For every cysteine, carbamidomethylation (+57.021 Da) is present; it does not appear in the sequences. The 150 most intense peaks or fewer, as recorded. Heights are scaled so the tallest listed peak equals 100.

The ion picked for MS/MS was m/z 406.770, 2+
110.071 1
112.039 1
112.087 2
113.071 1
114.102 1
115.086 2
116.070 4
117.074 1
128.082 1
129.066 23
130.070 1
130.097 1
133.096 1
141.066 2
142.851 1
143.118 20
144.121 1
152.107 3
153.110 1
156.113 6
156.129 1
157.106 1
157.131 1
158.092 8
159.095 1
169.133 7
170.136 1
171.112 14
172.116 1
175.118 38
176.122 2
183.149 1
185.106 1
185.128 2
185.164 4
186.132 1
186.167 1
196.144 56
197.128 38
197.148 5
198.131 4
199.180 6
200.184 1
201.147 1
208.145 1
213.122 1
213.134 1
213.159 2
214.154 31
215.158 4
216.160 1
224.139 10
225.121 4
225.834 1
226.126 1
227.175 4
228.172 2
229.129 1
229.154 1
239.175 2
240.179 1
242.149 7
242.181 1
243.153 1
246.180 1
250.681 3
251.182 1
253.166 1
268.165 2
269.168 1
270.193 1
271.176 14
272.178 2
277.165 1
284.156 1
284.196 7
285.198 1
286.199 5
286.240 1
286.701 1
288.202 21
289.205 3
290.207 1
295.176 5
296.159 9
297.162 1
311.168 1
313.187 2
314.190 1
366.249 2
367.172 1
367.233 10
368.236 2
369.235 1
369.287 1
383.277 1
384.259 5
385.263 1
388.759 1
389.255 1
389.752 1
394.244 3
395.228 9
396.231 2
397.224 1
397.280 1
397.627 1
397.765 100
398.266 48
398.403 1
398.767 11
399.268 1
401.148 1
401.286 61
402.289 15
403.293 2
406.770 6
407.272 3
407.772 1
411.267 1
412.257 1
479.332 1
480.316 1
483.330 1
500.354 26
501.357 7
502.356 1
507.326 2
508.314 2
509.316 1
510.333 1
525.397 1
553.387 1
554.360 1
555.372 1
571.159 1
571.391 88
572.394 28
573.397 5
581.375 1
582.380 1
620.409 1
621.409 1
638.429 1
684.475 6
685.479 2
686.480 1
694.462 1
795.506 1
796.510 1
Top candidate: QIAVILR (near certain)
Mods: none
Monoisotopic mass: 811.5280 Da
Explained intensity: 78%
Cleavages seen: 6 of 6
Protein: AT-rich interactive domain-containing protein 2 (ARID2, Q68CP9)
Measured neutral mass: 811.525 Da
Annotation:
175.118: y1
288.202: y2
401.286: y3
500.354: y4
250.681: y4(2+)
571.391: y5
286.199: y5(2+)
684.475: y6
242.149: b2
313.187: b3
412.257: b4
157.106: y1-18
158.092: y1-17
270.193: y2-18
271.176: y2-17
383.277: y3-18
384.259: y3-17
483.330: y4-17
554.360: y5-17
224.139: b2-18
225.121: b2-17
295.176: b3-18
296.159: b3-17
394.244: b4-18
395.228: b4-17
507.326: b5-18
508.314: b5-17
620.409: b6-18
214.154: a2
397.765: precursor-18(2+)
406.770: precursor(2+)
143.118: AV-28 internal
157.131: IA-28 internal
171.112: AV internal
185.128: IA internal
185.164: VI-28 internal
199.180: IL-28 internal
213.159: VI internal
227.175: IL internal
284.196: IAV internal
397.280: IAVI internal
112.087: immonium R-17
144.121: AV-28 internal+i
159.095: y1-17+i
172.116: AV internal+i
176.122: y1+i
186.132: IA internal+i
186.167: VI-28 internal+i
200.184: IL-28 internal+i
215.158: a2+i
216.160: a2+2i
226.126: b2-17+i
243.153: b2+i
251.182: y4(2+)+i
272.178: y2-17+i
285.198: IAV internal+i
286.701: y5(2+)+i
289.205: y2+i
290.207: y2+2i
297.162: b3-17+i
314.190: b3+i
385.263: y3-17+i
396.231: b4-17+i
398.266: precursor-18(2+)+i
398.767: precursor-18(2+)+2i
399.268: precursor-18(2+)+3i
402.289: y3+i
403.293: y3+2i
407.272: precursor(2+)+i
407.772: precursor(2+)+2i
501.357: y4+i
502.356: y4+2i
509.316: b5-17+i
572.394: y5+i
573.397: y5+2i
621.409: b6-18+i
685.479: y6+i
686.480: y6+2i

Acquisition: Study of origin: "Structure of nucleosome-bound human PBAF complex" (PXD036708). Species of origin: Homo sapiens. Sample conditions: strain: Expi293F; material: purified recombinant PBAF complex bound to acetylated nucleosome; treatment: DSS cross-linking with ADP-BeF3. The proteins were cleaved with trypsin. The peptide ions were fragmented by HCD; the mass spectrometer was Q Exactive.